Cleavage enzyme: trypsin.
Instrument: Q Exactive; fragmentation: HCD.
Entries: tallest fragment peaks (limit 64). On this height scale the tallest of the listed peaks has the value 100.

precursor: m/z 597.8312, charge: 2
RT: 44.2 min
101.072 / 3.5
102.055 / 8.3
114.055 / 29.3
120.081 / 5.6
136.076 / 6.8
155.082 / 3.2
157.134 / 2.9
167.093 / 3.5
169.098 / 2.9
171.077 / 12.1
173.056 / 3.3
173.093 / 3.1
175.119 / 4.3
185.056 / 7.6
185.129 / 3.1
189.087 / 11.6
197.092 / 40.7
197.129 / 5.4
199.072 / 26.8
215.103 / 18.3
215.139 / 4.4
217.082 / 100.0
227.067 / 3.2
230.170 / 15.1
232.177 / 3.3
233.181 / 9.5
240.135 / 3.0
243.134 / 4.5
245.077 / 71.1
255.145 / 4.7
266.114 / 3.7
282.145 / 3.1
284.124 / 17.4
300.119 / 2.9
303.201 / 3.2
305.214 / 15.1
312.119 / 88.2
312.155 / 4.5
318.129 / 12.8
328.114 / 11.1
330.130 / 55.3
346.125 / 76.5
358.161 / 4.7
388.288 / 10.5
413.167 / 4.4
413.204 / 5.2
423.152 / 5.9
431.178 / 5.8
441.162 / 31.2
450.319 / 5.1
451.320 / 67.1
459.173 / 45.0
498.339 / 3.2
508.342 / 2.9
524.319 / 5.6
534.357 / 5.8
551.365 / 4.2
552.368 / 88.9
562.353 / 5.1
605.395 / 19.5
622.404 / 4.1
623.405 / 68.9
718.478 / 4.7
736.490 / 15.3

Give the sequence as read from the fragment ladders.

The precursor at m/z 597.8312 with charge 2+ has a neutral mass of 1193.648 Da.

y series from the C-terminal end, starting value H2O + H+ (19.018):
y1 451.320: +432.302 = K(+304.21)
y2 552.368: +101.048 = T
y3 623.405: +71.037 = A
y4 736.490: +113.085 = L/I
MH+ exceeds the last y ion by 458.17, corresponding to a gap that this step does not resolve

b ladder (N-terminus first), start = proton (1.007):
b1 114.055: +113.048 = A with the terminal +42.01
b2 215.103: +101.048 = T
b3 330.130: +115.027 = D
b4 459.173: +129.043 = E

Peptide matched to the spectrum: [Acetyl]-ATDELATK[TMTpro], computed mass 1193.646 Da. The masses do not tell L from I, so that choice is not read from the ladders.

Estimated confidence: 99%
Peaks accounted for:
mz,ion
102.06,E immonium
114.06,b1
155.08,int. AT-H2O
157.13,int. LA-CO
173.09,int. AT
185.13,int. LA
189.09,int. TD-CO
197.09,b2-H2O
199.07,int. TD-H2O
215.10,b2
215.14,int. EL-CO
217.08,int. TD
227.07,int. DE-H2O
243.13,int. EL
245.08,int. DE
305.21,whole tag
312.12,b3-H2O
328.11,int. TDE-H2O
330.13,b3
346.13,int. TDE
358.16,int. DEL
431.18,a4
441.16,b4-H2O
451.32,y1
459.17,b4
534.36,y2-H2O
552.37,y2
605.40,y3-H2O
623.41,y3
718.48,y4-H2O
736.49,y4